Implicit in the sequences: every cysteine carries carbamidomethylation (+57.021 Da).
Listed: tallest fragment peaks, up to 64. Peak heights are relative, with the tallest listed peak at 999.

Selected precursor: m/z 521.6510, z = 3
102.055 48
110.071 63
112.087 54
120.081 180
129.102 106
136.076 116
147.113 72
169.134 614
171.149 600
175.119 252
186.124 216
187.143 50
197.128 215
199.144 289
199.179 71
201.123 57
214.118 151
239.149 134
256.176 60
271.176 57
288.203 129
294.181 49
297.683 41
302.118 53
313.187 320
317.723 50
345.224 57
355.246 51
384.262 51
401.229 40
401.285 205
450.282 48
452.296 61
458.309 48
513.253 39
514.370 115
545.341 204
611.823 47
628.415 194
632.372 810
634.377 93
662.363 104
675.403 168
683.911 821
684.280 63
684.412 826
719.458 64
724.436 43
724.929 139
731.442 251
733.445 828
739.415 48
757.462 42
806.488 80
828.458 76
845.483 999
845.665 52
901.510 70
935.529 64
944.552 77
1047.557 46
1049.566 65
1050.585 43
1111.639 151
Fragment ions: y1 +R = 175.119 | y2 +L = 288.203 | y3 +L = 401.285 | y4 +L = 514.370 | y5 +N = 628.415 | y6 +E = 757.462 | y8 +GS = 901.510 | y10 +PL = 1111.639 | y11++ +R = 634.377 | y12++ +V = 683.911 | y13++ +V = 733.445 | b2 +PV = 197.128 | b4 +VR = 452.296 | b7 +PLG = 719.458 | b8 +S = 806.488 | b9 +E = 935.529 | b10 +N = 1049.566 | y2-NH3 = 271.176 | y3-NH3 = 384.262 | y12-NH3++ = 675.403 | y13-H2O++ = 724.436 | y13-NH3++ = 724.929 | a2 = 169.134 | int. VV-CO = 171.149 | int. VV = 199.144 | int. VR = 256.176 | int. VVR = 355.246 | E immonium = 102.055 | R-NH3 immonium = 112.087 | y12++ M+1 = 684.412
Likeliest peptide: PVVRPLGSENLLLR
Conf.: 0.99
Precursor mass error: +0.5 ppm; Bonds covered: 12 of 13; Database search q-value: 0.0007; Neutral mass: 1561.931 Da

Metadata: Sample species: Mus musculus. Membrane preparations extracted with 100 mM Na2CO3 pH 11, pellets solubilized in ComplexioLyte91, short SDS-PAGE, in-gel tryptic digestion; nanoLC C18 reversed-phase, LTQ Orbitrap XL (also Q Exactive HF-X), label-free quantification. The enzyme used for digestion was trypsin.